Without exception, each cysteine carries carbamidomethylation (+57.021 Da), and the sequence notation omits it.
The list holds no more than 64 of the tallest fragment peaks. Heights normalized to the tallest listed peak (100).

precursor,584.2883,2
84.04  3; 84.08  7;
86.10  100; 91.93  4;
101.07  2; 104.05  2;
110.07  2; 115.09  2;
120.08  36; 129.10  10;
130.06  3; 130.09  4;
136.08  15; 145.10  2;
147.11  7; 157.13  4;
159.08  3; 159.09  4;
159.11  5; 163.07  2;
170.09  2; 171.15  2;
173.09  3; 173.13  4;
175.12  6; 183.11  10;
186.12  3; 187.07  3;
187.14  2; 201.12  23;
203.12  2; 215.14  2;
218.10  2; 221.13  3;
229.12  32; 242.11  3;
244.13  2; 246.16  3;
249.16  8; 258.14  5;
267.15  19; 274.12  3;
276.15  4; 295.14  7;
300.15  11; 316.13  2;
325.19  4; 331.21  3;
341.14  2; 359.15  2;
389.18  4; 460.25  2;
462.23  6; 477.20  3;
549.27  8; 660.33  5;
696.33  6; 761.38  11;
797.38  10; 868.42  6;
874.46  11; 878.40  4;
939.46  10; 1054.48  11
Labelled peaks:
| m/z | ion |
|---|---|
| 84.08 | immonium K-NH3 |
| 86.10 | immonium L/I |
| 120.08 | immonium F |
| 129.10 | y1-H2O |
| 130.09 | y1-NH3 |
| 145.10 | int(AT-CO) |
| 147.11 | y1 |
| 159.08 | int(DA-CO) |
| 159.09 | immonium W |
| 173.09 | int(AT) |
| 187.07 | int(DA) |
| 201.12 | a2 |
| 229.12 | b2 |
| 244.13 | int(AAT) |
| 258.14 | y2-H2O |
| 274.12 | int(SW) |
| 276.15 | y2 |
| 300.15 | b3 |
| 316.13 | int(WQ[Deamidated]) |
| 359.15 | int(DAAT) |
| 462.23 | y3 |
| 549.27 | y4 |
| 696.33 | y5 |
| 797.38 | y6 |
| 868.42 | y7 |
| 939.46 | y8 |
| 1054.48 | y9 |
Call: IDAATFSWQ[Deamidated]K (prob. 0.99)
Elemental formula: C54H78N12O17
Mass error: +1.1 ppm
Intensity explained: 65%
Backbone bonds with an ion: 9 of 9
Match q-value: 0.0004
From protein: phosphoserine transaminase (Cthe_0295, A3DC54)
Residues: 181-190
Precursor neutral mass: 1166.562 Da
Order taken from the database: none

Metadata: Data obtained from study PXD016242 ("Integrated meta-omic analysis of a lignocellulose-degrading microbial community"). Sample details: organism: SEM1b microbial consortium (Ruminiclostridium thermocellum, Coprothermobacter proteolyticus, Methanothermobacter thermautotrophicus and others); material: cells from culture; medium: spruce cellulose medium; time: 13 h. The peptides come from proteins digested with trypsin. Instrument: Q Exactive; fragmentation: HCD.